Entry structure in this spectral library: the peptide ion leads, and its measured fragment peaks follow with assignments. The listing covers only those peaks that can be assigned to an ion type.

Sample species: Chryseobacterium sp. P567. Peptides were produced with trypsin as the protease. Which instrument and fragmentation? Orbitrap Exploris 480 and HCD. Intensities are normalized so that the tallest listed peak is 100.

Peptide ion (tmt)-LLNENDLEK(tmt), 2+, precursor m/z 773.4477
230.170 100 intact tag
315.259 23 a1
343.254 43 b1
376.276 41 y1
428.342 5 a2
456.338 22 b2
505.319 14 y2
542.386 3 a3
570.380 12 b3
618.402 35 y3
671.431 5 a4
699.423 11 b4
733.425 8 y4
764.448 8 p-H2O(2+)
764.937 27 p-NH3(2+)
830.441 3 y5-NH3
847.471 15 y5
928.492 38 b6
958.510 2 y6-H2O
976.514 9 y6
1041.583 9 b7
1073.533 4 y7-NH3
1090.556 22 y7
1142.626 2 a8
1170.629 15 b8
1186.617 2 y8-NH3
1203.640 24 y8
ID confidence: 0.99

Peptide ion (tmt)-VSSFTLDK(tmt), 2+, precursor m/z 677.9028
120.081 3 imm(F)
230.170 100 intact tag
301.243 31 a1
329.238 39 b1
359.247 1 y1-NH3
376.275 80 y1
388.275 4 a2
416.270 17 b2
423.187 1 SSFT internal
473.291 2 y2-H2O
474.275 1 y2-NH3
475.307 5 a3
485.291 3 b3-H2O
491.302 18 y2
503.302 15 b3
604.386 14 y3
622.375 8 a4
632.360 3 b4-H2O
650.366 25 b4
668.896 13 p-H2O(2+)
687.422 1 y4-H2O
705.433 19 y4
723.420 4 a5
733.409 3 b5-H2O
751.417 19 b5
836.507 3 a6
846.490 3 b6-H2O
852.500 11 y5
864.500 12 b6
921.523 1 y6-H2O
939.532 16 y6
961.519 2 b7-H2O
979.527 50 b7
1008.557 3 y7-H2O
1026.564 50 y7
ID confidence: 0.99

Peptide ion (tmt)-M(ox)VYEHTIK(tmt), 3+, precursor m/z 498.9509
110.071 100 imm(H)
136.076 19 imm(Y)
221.103 5 HT-H2O internal
230.170 18 intact tag
239.114 4 HT internal
249.099 3 EH-H2O internal
267.109 4 EH internal
355.232 18 y4-H2O(2+)
358.265 12 y1-H2O
364.237 8 y4(2+)
376.276 45 y1
377.206 5 b1
412.276 10 b2-CH4SO
448.283 2 a2
453.223 8 b5(2+)
476.274 11 b2
477.618 9 p-CH4SO(3+)
489.360 48 y2
492.948 6 p-H2O(3+)
494.741 3 b6-H2O(2+)
501.287 2 y6-H2O(2+)
503.747 3 b6(2+)
572.397 4 y3-H2O
575.339 16 b3-CH4SO
590.408 50 y3
611.345 2 a3
639.337 8 b3
704.382 48 b4-CH4SO
709.456 4 y4-H2O
727.466 6 y4
768.380 23 b4
838.506 2 y5-H2O
ID confidence: 0.99